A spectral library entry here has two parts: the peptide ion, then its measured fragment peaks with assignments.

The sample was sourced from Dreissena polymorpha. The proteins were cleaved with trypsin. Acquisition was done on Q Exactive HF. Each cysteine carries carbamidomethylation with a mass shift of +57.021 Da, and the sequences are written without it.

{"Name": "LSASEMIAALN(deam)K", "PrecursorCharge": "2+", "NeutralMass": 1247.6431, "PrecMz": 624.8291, "peaks": {"87.100": 13, "101.071": 28, "104.053": [25, "imm. M"], "110.072": 14, "120.081": 33, "128.107": 13, "129.102": [100, "y1-H2O"], "130.087": [29, "y1-NH3"], "136.076": 17, "141.103": 21, "143.118": 19, "147.113": [54, "y1"], "157.134": 51, "159.076": 24, "159.092": 25, "169.061": 12, "169.097": 36, "171.113": 26, "173.128": [58, "a2"], "175.119": 28, "183.113": [60, "b2-H2O"], "183.149": 13, "185.129": 50, "196.072": 25, "197.056": 12, "199.180": 16, "201.123": [54, "b2"], "211.144": 13, "214.082": 20, "217.082": 13, "242.186": 11, "246.181": 21, "254.149": [26, "b3-H2O"], "262.140": [23, "y2"], "275.207": 17, "288.203": 27, "300.135": 26, "302.112": 16, "307.103": 11, "307.144": 11, "342.140": 19, "361.151": 11, "375.224": [28, "y3"], "379.161": 14, "393.252": 19, "413.221": 11, "415.200": 15, "446.261": [35, "y4"], "488.284": 23, "517.298": [45, "y5"], "579.327": 20, "601.363": 28, "612.346": 18, "630.381": [25, "y6"], "694.353": 17, "725.429": 12, "761.430": [27, "y7"], "796.471": 20, "807.439": 24, "890.457": [19, "y8"], "906.512": 11, "977.496": [29, "y9"], "1048.532": [22, "y10"], "1135.569": [20, "y11"]}}
Estimated probability: 99%

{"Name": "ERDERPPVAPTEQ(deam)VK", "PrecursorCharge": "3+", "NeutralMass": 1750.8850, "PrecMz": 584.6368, "peaks": {"129.102": [48, "y1-H2O"], "130.086": [40, "y1-NH3"], "147.113": [56, "y1"], "159.113": 8, "171.112": [11, "int(VA)"], "175.119": 9, "246.181": [36, "y2"], "304.161": 7, "401.179": [11, "b3"], "490.246": [6, "b8++"], "525.767": [8, "b9++"], "578.960": [7, "p-NH3+++"], "615.812": [10, "b11-H2O++"], "624.824": [7, "b11++"], "625.325": [8, "b11++ M+1"], "675.346": 9, "676.365": [7, "y12++"], "680.330": [12, "b12-H2O++"], "689.341": [60, "b12++"], "697.334": 8, "697.836": 8, "739.867": 44, "744.855": [8, "b13-H2O++"], "745.352": [9, "b13-NH3++"], "753.863": [100, "b13++"], "789.397": 20, "803.399": [7, "b14++"], "819.393": 10, "1033.505": [9, "b9-NH3"]}}
Estimated probability: 99%